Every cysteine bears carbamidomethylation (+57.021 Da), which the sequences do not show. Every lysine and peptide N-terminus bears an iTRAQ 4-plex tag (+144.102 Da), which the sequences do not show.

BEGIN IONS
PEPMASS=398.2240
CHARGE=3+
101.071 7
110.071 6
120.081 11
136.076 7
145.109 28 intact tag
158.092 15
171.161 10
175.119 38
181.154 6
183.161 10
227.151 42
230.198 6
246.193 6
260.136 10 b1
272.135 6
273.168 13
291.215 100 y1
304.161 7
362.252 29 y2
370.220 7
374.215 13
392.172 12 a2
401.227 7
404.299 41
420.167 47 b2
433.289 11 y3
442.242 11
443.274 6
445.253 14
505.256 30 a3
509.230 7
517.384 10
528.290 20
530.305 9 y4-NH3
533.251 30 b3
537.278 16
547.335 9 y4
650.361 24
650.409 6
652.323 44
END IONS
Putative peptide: DCLINAAK (prob. 99%)
Elemental formula: C45[13C]6H89N13[15N]2O15S
Theoretical neutral mass: 1191.6525 Da
Error: -2.0 ppm
Intensity explained: 43%
Cleavages seen: 7 of 7
Taxon: Mus musculus
Order not shown by the fragments: none

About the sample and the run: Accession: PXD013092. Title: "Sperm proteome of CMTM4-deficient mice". The sample was sourced from Mus musculus. Sample details: material: sperm; itraq mix: Cmtm4 knockout and wild type. The peptides result from digestion with trypsin. The mass spectrometer used for acquisition was Q Exactive.